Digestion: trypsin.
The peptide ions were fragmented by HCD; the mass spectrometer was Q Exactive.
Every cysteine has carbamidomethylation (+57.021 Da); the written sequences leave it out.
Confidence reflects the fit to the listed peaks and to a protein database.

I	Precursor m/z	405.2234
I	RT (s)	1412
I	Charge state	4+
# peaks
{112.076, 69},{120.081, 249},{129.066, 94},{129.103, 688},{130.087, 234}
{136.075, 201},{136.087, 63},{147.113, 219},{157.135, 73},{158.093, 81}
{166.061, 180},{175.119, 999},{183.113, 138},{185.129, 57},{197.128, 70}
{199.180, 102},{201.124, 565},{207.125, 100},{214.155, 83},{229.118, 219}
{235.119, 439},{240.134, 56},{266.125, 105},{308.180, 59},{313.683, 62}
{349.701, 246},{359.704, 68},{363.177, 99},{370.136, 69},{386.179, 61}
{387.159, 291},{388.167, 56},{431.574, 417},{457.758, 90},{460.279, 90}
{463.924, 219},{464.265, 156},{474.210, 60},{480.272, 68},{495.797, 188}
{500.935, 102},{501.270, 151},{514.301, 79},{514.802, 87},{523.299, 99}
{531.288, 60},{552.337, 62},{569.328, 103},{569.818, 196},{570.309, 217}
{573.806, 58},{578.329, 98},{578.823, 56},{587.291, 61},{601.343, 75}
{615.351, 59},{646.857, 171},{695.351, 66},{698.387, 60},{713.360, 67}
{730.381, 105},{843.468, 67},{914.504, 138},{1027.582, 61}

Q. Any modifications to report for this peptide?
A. Negative.

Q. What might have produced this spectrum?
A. VEPHQLAIDRPSQK
Confidence: 99%
Other candidates: none

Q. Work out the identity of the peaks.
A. y1 (147.11); y5 (615.35); y5++ (308.18); y6 (730.38); y7 (843.47); y8 (914.50); y8++ (457.76); y9 (1027.58); y9++ (514.30); y10++ (578.33); y11++ (646.86); y11+++ (431.57); y12+++ (463.92); b2 (229.12); y1-H2O (129.10); y1-NH3 (130.09); y6-NH3 (713.36); y10-H2O++ (569.33); y10-NH3++ (569.82); a2 (201.12); int. PHQ (363.18); y9++ isotope (514.80)

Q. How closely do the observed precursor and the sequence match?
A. Theoretical m/z 405.2231; mass error +0.6 ppm.

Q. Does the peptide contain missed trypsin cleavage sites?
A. No site was missed.

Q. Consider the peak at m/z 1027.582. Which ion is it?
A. mz=1027.582; ion=y9; description=the last 9 residues (LAIDRPSQK), charge 1+

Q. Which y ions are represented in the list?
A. y1, y5, y6, y7, y8, y9, y10, y11 and y12.